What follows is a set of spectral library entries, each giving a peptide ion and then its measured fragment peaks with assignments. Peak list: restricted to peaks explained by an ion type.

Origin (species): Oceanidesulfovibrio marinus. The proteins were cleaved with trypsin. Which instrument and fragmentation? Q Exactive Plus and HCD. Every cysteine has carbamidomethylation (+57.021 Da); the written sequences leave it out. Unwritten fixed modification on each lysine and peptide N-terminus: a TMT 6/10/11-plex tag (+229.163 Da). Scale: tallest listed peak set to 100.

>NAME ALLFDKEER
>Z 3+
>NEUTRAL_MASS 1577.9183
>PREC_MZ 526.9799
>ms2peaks
102.0553;5 E immonium,
112.0870;6 R-NH3 immonium,
120.0808;19 F immonium,
158.0923;8 y1-NH3,
175.1187;79 y1,
230.1698;39 tag ion,
263.1014;2 internal FD,
273.2119;4 a1,
286.1501;2 y2-H2O,
287.1333;4 y2-NH3,
301.2068;18 b1,
304.1609;100 y2,
395.7339;77 y4++,
414.2901;24 b2,
444.7357;5 y5-NH3++,
453.2474;4 y5++,
487.3057;10 internal KE,
520.9773;6 parent-H2O+++,
573.8685;17 b6++,
583.3243;6 y7++,
602.3373;2 internal DKE,
616.3504;4 internal KEE,
638.3891;80 b7++,
639.8685;9 y8++,
640.3690;10 y8++ 13C,
674.4445;5 b4,
702.9079;35 b8++,
773.4323;2 y4-NH3,
789.4700;32 b5,
888.4625;6 y5-NH3
Match probability: 99%

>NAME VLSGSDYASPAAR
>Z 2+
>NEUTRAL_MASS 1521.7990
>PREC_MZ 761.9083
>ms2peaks
112.0872;7 R-NH3 immonium,
136.0756;10 Y immonium,
141.1022;3 internal PA-CO,
157.1085;4 y1-H2O,
158.0922;7 y1-NH3,
169.0966;7 internal PA,
175.1188;65 y1,
229.1291;9 y2-NH3,
230.1699;96 tag ion,
240.1341;7 internal PAA,
246.1564;5 y2,
256.1292;4 internal ASP,
301.2430;56 a1,
327.1663;3 internal ASPA,
329.2379;100 b1,
397.2186;35 y4-NH3,
414.2455;18 y4,
414.3268;5 a2,
442.3218;50 b2,
484.2535;5 y5-NH3,
501.2784;9 y5,
501.3607;2 a3,
529.3543;22 b3,
555.2889;4 y6-NH3,
572.3130;5 y6,
586.3768;7 b4,
645.4149;2 a5,
673.4090;6 b5,
735.3778;89 y7,
752.9023;33 parent-H2O++,
788.4345;76 b6,
850.4070;5 y8,
937.4426;3 y9,
951.4975;12 b7,
994.4560;15 y10,
1022.5349;20 b8,
1081.4874;36 y11,
1091.5579;8 b9-H2O,
1109.5647;22 b9,
1176.5651;3 y12-H2O,
1194.5736;59 y12,
1277.6611;5 b11,
1348.6904;7 b12
Match probability: 99%

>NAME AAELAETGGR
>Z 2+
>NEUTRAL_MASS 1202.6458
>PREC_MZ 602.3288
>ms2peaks
102.0552;6 E immonium,
112.0871;9 R-NH3 immonium,
157.1083;6 y1-H2O,
158.0921;26 y1-NH3,
175.1187;100 y1,
215.1134;3 y2-NH3,
230.1699;31 tag ion,
272.1350;5 y3-NH3,
273.2117;5 a1,
301.2066;9 b1,
372.2437;4 b2,
373.1823;3 y4-NH3,
390.2086;15 y4,
473.2896;2 a3,
501.2870;9 b3,
590.2899;7 y6,
593.3257;5 parent-H2O++,
614.3716;6 b4,
685.4096;8 b5,
703.3715;6 y7,
814.4507;11 b6,
903.4536;5 y9,
1029.5317;3 b9
Match probability: 99%